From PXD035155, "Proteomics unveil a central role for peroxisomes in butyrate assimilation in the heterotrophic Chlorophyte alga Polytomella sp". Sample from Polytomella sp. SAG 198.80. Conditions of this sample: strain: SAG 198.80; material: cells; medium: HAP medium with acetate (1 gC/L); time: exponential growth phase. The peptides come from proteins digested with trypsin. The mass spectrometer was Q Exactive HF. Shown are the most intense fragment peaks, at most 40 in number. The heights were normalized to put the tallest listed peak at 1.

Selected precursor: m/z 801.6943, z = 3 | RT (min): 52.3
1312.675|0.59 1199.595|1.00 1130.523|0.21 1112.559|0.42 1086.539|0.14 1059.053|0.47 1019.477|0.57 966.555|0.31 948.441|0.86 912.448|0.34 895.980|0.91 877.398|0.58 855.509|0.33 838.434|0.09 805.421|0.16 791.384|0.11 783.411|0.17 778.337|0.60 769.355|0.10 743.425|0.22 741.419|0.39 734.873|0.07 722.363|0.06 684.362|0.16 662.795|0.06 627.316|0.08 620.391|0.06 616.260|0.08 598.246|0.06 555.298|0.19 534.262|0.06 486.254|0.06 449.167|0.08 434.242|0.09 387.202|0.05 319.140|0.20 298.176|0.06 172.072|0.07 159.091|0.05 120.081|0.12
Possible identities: {"GNFLFEWSQM(+15.99)QAAVNDDTWK": "90%"}
Modifications: oxidation on M10
Molecular formula: C108H151N27O34S
Monoisotopic mass: 2402.0637 Da
Mass error: -1.1 ppm
Explained intensity: 31%
Backbone bonds with an ion: 7 of 19
From protein: PB1 domain-containing protein (PPAR00522_LOCUS13407, A0A7S0V5M7)
Neutral mass: 2402.061 Da
Residues the ladder does not order: G1-N2, L4-Q11, N15-D17, T18-K20
Fragment matches:
y3	434.24
y6	778.34
y7	877.40
y8	948.44
y9	1019.48
b2	172.07
b3	319.14
imm. F	120.08
imm. W	159.09